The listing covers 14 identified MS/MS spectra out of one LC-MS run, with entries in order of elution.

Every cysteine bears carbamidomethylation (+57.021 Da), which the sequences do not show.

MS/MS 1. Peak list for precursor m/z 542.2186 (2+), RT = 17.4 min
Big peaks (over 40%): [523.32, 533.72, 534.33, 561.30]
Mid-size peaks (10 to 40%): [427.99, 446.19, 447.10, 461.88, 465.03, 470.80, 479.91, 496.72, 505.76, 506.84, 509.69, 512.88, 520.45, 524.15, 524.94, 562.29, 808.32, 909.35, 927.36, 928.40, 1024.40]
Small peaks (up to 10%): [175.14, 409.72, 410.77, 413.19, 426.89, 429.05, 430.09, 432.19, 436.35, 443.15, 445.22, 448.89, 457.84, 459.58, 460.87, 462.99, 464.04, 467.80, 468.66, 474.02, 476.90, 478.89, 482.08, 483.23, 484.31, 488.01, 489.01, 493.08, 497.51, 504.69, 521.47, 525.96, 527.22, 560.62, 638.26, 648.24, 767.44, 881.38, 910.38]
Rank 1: RCEDSCTR
Assignment confidence: firm, 99%
Lower-ranked matches: none found
PTMs: only the fixed ones
Annotation: 175.14 y1 | 436.35 y3 | 523.32 y4 | 638.26 y5 | 767.44 y6 | 927.36 y7 | 446.19 b3 | 561.30 b4 | 648.24 b5 | 808.32 b6 | 909.35 b7 | 881.38 a7 | 524.15 y4 13C | 562.29 b4 13C | 928.40 y7 13C

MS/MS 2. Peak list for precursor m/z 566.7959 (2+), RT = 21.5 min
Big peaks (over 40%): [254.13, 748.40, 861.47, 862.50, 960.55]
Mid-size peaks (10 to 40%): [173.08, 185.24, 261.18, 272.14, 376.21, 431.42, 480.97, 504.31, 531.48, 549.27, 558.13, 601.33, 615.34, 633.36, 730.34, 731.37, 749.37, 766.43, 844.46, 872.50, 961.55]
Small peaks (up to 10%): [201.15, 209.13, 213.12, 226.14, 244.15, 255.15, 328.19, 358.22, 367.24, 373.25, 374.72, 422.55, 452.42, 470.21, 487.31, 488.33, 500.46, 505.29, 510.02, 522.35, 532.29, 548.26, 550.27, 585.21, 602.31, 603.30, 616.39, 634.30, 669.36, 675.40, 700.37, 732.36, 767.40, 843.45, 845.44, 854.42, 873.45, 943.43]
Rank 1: ATVIDEKDNK
Assignment confidence: firm, 99%
Lower-ranked matches: none found
PTMs: none
Annotation: 261.18 y2 | 376.21 y3 | 504.31 y4 | 633.36 y5 | 748.40 y6 | 374.72 y6++ | 861.47 y7 | 431.42 y7++ | 960.55 y8 | 480.97 y8++ | 531.48 y9++ | 173.08 b2 | 272.14 b3 | 872.50 b8 | 358.22 y3-H2O | 487.31 y4-NH3 | 615.34 y5-H2O | 730.34 y6-H2O | 731.37 y6-NH3 | 843.45 y7-H2O | 943.43 y8-NH3 | 254.13 b3-H2O | 367.24 b4-H2O | 854.42 b8-H2O | 601.33 a6 | 844.46 y7-NH3 or a8 | 558.13 precursor-H2O++ | 505.29 y4 13C | 634.30 y5 13C | 732.36 y6-NH3 13C | 749.37 y6 13C | 862.50 y7 13C | 873.45 b8 13C | 961.55 y8 13C

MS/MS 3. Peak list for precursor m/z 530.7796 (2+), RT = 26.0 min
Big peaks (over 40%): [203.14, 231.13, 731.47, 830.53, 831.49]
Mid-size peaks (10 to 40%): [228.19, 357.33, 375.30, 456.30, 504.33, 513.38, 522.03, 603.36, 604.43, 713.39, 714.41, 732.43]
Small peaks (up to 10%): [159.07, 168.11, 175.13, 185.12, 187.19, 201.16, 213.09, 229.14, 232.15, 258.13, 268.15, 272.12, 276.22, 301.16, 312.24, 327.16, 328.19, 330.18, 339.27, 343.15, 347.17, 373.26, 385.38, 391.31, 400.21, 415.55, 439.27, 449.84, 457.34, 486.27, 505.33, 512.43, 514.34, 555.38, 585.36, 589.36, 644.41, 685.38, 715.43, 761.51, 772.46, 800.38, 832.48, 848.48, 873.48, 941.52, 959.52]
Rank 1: TEVQVEVEK
Assignment confidence: firm, 99%
Lower-ranked matches: none found
PTMs: none
Annotation: 276.22 y2 | 375.30 y3 | 504.33 y4 | 603.36 y5 | 731.47 y6 | 830.53 y7 | 959.52 y8 | 231.13 b2 | 330.18 b3 | 258.13 y2-H2O | 486.27 y4-H2O | 585.36 y5-H2O | 713.39 y6-H2O | 714.41 y6-NH3 | 941.52 y8-H2O | 213.09 b2-H2O | 312.24 b3-H2O | 203.14 a2 | 357.33 y3-H2O or y6-H2O++ | 522.03 precursor-H2O++ | 505.33 y4 13C | 604.43 y5 13C | 715.43 y6-NH3 13C | 732.43 y6 13C | 831.49 y7 13C

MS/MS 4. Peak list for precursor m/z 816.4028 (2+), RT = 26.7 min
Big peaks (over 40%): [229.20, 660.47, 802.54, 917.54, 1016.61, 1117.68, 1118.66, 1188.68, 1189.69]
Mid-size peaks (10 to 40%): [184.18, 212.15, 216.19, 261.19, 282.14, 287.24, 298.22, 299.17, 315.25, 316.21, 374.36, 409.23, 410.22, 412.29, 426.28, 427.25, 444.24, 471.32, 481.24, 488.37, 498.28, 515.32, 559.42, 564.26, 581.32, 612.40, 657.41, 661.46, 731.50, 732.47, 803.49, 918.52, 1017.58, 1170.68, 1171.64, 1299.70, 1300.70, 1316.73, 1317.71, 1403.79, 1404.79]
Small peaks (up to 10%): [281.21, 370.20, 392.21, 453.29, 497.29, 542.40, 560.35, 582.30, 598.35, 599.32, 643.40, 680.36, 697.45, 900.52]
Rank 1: NNSQATVDAATANINK
Assignment confidence: firm, 99%
Lower-ranked matches: none found
PTMs: none
Annotation: 261.19 y2 | 374.36 y3 | 488.37 y4 | 559.42 y5 | 660.47 y6 | 731.50 y7 | 802.54 y8 | 917.54 y9 | 1016.61 y10 | 1117.68 y11 | 1188.68 y12 | 1316.73 y13 | 1403.79 y14 | 229.20 b2 | 316.21 b3 | 444.24 b4 | 515.32 b5 | 471.32 y4-NH3 | 542.40 y5-NH3 | 643.40 y6-NH3 | 900.52 y9-NH3 | 1170.68 y12-H2O | 1299.70 y13-NH3 | 212.15 b2-NH3 | 298.22 b3-H2O | 299.17 b3-NH3 | 426.28 b4-H2O | 497.29 b5-H2O | 498.28 b5-NH3 | 598.35 b6-H2O | 599.32 b6-NH3 | 697.45 b7-H2O | 560.35 y5 13C | 661.46 y6 13C | 732.47 y7 13C | 803.49 y8 13C | 918.52 y9 13C | 1017.58 y10 13C | 1118.66 y11 13C | 1189.69 y12 13C | 1300.70 y13-NH3 13C | 1317.71 y13 13C | 1404.79 y14 13C

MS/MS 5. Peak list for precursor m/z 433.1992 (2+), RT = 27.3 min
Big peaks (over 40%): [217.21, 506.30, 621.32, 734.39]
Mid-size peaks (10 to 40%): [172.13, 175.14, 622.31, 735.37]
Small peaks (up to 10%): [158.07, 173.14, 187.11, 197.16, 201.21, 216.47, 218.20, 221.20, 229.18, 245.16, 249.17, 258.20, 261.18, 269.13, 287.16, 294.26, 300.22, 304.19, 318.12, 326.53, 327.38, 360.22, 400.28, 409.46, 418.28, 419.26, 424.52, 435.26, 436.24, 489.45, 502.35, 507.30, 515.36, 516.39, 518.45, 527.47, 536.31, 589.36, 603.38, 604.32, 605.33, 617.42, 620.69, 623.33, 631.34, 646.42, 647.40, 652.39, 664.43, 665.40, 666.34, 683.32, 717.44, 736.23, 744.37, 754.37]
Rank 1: MLDAMER
Assignment confidence: firm, 99%
Lower-ranked matches: none found
PTMs: none
Annotation: 175.14 y1 | 304.19 y2 | 435.26 y3 | 506.30 y4 | 621.32 y5 | 734.39 y6 | 245.16 b2 | 360.22 b3 | 287.16 y2-NH3 | 418.28 y3-NH3 | 603.38 y5-H2O | 604.32 y5-NH3 | 217.21 a2 | 419.26 y3-NH3 13C | 436.24 y3 13C | 507.30 y4 13C | 605.33 y5-NH3 13C | 622.31 y5 13C | 735.37 y6 13C

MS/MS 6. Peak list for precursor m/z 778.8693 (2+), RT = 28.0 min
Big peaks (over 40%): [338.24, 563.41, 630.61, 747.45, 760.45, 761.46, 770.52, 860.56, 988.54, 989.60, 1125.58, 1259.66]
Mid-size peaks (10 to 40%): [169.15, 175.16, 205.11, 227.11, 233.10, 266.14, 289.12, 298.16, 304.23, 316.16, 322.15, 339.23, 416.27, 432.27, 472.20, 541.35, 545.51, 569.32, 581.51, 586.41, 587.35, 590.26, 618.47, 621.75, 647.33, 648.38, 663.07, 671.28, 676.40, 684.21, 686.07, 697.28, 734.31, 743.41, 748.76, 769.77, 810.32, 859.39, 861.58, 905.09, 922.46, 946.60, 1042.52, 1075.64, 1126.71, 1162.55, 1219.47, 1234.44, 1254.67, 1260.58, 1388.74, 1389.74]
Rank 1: APEPSESVLGHDYR
Assignment confidence: firm, 99%
Lower-ranked matches: none found
PTMs: none
Annotation: 175.16 y1 | 338.24 y2 | 590.26 y4 | 647.33 y5 | 760.45 y6 | 859.39 y7 | 946.60 y8 | 1075.64 y9 | 1162.55 y10 | 1259.66 y11 | 630.61 y11++ | 1388.74 y12 | 169.15 b2 | 298.16 b3 | 1219.47 b12 | 743.41 y6-NH3 or y13++ | 769.77 precursor-H2O++ | 1260.58 y11 13C | 1389.74 y12 13C

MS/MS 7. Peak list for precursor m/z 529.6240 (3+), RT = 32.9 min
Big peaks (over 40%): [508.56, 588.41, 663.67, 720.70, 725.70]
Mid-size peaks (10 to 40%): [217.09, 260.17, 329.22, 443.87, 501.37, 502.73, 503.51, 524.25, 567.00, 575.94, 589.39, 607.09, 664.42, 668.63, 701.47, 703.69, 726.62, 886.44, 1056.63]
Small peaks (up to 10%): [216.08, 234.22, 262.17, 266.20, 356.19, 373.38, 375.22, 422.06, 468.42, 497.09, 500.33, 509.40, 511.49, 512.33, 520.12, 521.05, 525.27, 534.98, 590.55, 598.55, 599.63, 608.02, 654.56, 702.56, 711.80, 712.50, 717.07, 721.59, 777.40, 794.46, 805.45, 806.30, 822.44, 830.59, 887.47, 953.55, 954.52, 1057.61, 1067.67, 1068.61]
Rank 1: M(+15.99)NLRPEEISQIIK
Assignment confidence: firm, 99%
Lower-ranked matches: none found
PTMs: oxidation on M1
Annotation: 260.17 y2 | 373.38 y3 | 501.37 y4 | 588.41 y5 | 701.47 y6 | 830.59 y7 | 1056.63 y9 | 607.09 y10++ | 663.67 y11++ | 720.70 y12++ | 262.17 b2 | 375.22 b3 | 266.20 b4++ | 886.44 b7 | 443.87 b7++ | 500.33 b8++ | 654.56 y11-H2O++ | 234.22 a2 | 589.39 y5 13C | 702.56 y6 13C | 887.47 b7 13C | 1057.61 y9 13C

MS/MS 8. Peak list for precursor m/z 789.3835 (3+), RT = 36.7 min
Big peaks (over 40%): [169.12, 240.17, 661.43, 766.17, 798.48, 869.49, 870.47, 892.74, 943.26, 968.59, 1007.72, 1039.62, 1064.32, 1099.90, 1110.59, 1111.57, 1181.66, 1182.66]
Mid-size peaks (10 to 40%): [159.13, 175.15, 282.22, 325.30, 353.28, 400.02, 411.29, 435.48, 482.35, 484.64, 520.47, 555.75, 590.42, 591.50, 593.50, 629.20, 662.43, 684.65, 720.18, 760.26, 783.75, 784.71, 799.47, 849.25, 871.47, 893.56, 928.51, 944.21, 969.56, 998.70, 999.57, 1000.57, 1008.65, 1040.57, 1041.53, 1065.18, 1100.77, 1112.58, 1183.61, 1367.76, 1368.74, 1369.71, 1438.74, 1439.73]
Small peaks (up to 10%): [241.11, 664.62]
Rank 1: APAIETSEEAWAAAVAHANSVDR
Assignment confidence: firm, 99%
Lower-ranked matches: none found
PTMs: none
Annotation: 175.15 y1 | 590.42 y5 | 661.43 y6 | 798.48 y7 | 400.02 y7++ | 869.49 y8 | 435.48 y8++ | 968.59 y9 | 1039.62 y10 | 520.47 y10++ | 1110.59 y11 | 555.75 y11++ | 1181.66 y12 | 591.50 y12++ | 1367.76 y13 | 684.65 y13++ | 1438.74 y14 | 720.18 y14++ | 784.71 y15++ | 849.25 y16++ | 892.74 y17++ | 943.26 y18++ | 1007.72 y19++ | 1064.32 y20++ | 1099.90 y21++ | 766.17 y22+++ | 169.12 b2 | 240.17 b3 | 353.28 b4 | 482.35 b5 | 928.51 b9 | 999.57 b10 | 593.50 b11++ | 664.62 b13++ | 998.70 y19-H2O++ | 325.30 a4 | 629.20 b12++ or y18+++ | 783.75 precursor-H2O+++ | 159.13 imm W | 662.43 y6 13C | 870.47 y8 13C | 969.56 y9 13C | 1000.57 b10 13C | 1040.57 y10 13C | 1111.57 y11 13C | 1182.66 y12 13C | 1368.74 y13 13C | 1439.73 y14 13C

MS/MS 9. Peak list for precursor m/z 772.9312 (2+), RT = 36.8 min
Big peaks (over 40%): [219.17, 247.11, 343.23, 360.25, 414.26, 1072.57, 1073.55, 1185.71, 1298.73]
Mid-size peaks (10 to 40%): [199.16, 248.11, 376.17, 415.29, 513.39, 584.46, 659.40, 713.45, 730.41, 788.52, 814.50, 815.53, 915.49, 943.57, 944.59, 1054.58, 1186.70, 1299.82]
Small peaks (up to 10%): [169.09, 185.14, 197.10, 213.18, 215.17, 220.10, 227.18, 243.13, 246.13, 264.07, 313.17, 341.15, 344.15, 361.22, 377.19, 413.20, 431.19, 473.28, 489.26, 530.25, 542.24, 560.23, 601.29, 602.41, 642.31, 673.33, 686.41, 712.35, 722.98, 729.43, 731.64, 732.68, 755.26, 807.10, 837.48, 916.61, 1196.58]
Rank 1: FVLIEETEAVAPVK
Assignment confidence: firm, 99%
Lower-ranked matches: none found
PTMs: none
Annotation: 246.13 y2 | 343.23 y3 | 414.26 y4 | 513.39 y5 | 814.50 y8 | 943.57 y9 | 1072.57 y10 | 1185.71 y11 | 1298.73 y12 | 247.11 b2 | 360.25 b3 | 473.28 b4 | 602.41 b5 | 1054.58 y10-H2O | 219.17 a2 | 584.46 y6 or b5-H2O | 713.45 y7 or b6-H2O | 361.22 b3 13C | 415.29 y4 13C | 815.53 y8 13C | 944.59 y9 13C | 1073.55 y10 13C | 1186.70 y11 13C | 1299.82 y12 13C

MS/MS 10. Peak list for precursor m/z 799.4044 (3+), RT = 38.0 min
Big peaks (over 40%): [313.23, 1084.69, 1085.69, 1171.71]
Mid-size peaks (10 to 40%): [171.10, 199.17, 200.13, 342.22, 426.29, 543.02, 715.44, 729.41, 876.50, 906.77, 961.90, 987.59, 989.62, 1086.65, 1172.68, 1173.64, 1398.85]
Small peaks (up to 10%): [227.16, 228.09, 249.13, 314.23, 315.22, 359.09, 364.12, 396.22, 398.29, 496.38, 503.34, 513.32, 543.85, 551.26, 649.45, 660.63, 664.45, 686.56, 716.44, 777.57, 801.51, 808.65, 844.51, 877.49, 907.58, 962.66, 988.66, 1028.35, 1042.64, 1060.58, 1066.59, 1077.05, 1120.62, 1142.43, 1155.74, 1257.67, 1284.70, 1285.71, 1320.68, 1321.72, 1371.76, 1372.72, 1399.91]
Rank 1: IIDDQPVMINHMIFPEGEGLK
Assignment confidence: firm, 99%
Lower-ranked matches: none found
PTMs: none
Annotation: 503.34 y5 | 729.41 y7 | 876.50 y8 | 989.62 y9 | 1120.62 y10 | 1257.67 y11 | 1371.76 y12 | 686.56 y12++ | 808.65 y14++ | 906.77 y16++ | 1028.35 y18++ | 1142.43 y20++ | 227.16 b2 | 342.22 b3 | 664.45 b6-H2O | 199.17 a2 | 877.49 y8 13C | 1372.72 y12 13C

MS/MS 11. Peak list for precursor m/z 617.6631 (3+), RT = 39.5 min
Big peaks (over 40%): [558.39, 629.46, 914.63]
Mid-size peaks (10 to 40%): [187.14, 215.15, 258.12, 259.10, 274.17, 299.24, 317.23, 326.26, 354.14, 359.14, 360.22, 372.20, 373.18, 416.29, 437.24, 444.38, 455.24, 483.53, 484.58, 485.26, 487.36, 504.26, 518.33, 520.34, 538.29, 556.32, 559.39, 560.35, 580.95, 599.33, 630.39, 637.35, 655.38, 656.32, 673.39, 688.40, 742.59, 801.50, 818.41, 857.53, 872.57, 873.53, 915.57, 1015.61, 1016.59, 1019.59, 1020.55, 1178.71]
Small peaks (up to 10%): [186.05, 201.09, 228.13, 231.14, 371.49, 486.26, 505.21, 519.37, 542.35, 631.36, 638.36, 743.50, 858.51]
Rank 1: EEITTVYTGDIAAAVGLK
Assignment confidence: firm, 99%
Lower-ranked matches: none found
PTMs: none
Annotation: 317.23 y3 | 416.29 y4 | 487.36 y5 | 558.39 y6 | 629.46 y7 | 742.59 y8 | 857.53 y9 | 914.63 y10 | 1015.61 y11 | 1178.71 y12 | 259.10 b2 | 372.20 b3 | 673.39 b6 | 299.24 y3-H2O | 455.24 b4-H2O | 556.32 b5-H2O | 655.38 b6-H2O | 818.41 b7-H2O | 231.14 a2 | 559.39 y6 13C | 630.39 y7 13C | 656.32 b6-H2O 13C | 743.50 y8 13C | 858.51 y9 13C | 915.57 y10 13C | 1016.59 y11 13C

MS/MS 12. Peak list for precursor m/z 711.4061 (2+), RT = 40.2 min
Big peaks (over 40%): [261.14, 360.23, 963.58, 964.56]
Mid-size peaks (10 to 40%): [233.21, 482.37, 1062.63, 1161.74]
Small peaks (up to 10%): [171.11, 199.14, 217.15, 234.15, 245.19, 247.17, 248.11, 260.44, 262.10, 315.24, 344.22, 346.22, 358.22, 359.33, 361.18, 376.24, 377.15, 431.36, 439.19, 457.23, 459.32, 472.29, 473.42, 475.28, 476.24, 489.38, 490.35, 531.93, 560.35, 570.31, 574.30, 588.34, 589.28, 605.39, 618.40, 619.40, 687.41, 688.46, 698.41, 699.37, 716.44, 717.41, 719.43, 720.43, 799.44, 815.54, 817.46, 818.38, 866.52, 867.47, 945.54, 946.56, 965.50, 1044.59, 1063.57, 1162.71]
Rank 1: LFVVPFTEIQTK
Assignment confidence: firm, 99%
Lower-ranked matches: none found
PTMs: none
Annotation: 376.24 y3 | 489.38 y4 | 618.40 y5 | 719.43 y6 | 866.52 y7 | 963.58 y8 | 482.37 y8++ | 1062.63 y9 | 531.93 y9++ | 1161.74 y10 | 261.14 b2 | 360.23 b3 | 459.32 b4 | 358.22 y3-H2O | 359.33 y3-NH3 | 945.54 y8-H2O | 233.21 a2 | 431.36 a4 | 361.18 b3 13C | 377.15 y3 13C | 490.35 y4 13C | 619.40 y5 13C | 720.43 y6 13C | 867.47 y7 13C | 964.56 y8 13C | 1063.57 y9 13C | 1162.71 y10 13C

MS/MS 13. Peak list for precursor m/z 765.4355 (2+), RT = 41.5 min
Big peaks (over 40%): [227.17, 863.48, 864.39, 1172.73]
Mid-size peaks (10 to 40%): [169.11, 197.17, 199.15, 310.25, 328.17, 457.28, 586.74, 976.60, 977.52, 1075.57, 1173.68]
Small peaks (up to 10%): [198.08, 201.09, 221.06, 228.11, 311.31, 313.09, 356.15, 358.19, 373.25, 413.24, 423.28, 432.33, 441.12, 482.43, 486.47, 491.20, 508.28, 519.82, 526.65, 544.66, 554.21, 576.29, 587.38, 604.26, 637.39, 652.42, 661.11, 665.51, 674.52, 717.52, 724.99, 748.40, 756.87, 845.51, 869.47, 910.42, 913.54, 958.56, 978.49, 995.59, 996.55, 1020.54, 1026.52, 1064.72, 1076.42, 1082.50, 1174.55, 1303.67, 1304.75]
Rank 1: LLMPVIPEETFIK
Assignment confidence: firm, 99%
Lower-ranked matches: none found
PTMs: none
Annotation: 508.28 y4 | 637.39 y5 | 863.48 y7 | 432.33 y7++ | 976.60 y8 | 1075.57 y9 | 1172.73 y10 | 586.74 y10++ | 1303.67 y11 | 652.42 y11++ | 227.17 b2 | 358.19 b3 | 554.21 b5 | 491.20 y4-NH3 | 748.40 y6-H2O | 845.51 y7-H2O | 958.56 y8-H2O | 199.15 a2 | 864.39 y7 13C | 977.52 y8 13C | 1076.42 y9 13C | 1173.68 y10 13C | 1304.75 y11 13C

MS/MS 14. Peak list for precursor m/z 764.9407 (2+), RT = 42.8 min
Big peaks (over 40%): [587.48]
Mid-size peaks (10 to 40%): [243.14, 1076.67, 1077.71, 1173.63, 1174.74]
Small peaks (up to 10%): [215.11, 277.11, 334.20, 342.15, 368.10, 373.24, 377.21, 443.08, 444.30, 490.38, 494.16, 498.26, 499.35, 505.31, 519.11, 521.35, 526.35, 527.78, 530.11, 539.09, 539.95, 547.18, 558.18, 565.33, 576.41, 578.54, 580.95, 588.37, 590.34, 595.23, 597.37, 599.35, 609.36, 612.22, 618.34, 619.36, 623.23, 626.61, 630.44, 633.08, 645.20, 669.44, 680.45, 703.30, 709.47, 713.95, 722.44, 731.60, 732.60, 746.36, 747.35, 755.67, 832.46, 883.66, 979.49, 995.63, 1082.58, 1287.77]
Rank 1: LELPPFTLIGATTR
Assignment confidence: firm, 99%
Lower-ranked matches: none found
PTMs: none
Annotation: 377.21 y3 | 505.31 y5 | 618.34 y6 | 832.46 y8 | 979.49 y9 | 1076.67 y10 | 1173.63 y11 | 587.48 y11++ | 243.14 b2 | 215.11 a2 | 669.44 a6 | 1077.71 y10 13C | 1174.74 y11 13C

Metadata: Sample conditions: organism: enrichment culture (Acetobacterium wieringae and Comamonas sp.); material: cells; medium: H2/bicarbonate minimal medium; treatment: isoprene; time: 10 days. The enzyme used for digestion was trypsin. Instrument = Orbitrap Fusion Lumos; fragmentation = HCD. Fragment masses are of low resolution, good to about 0.5 m/z.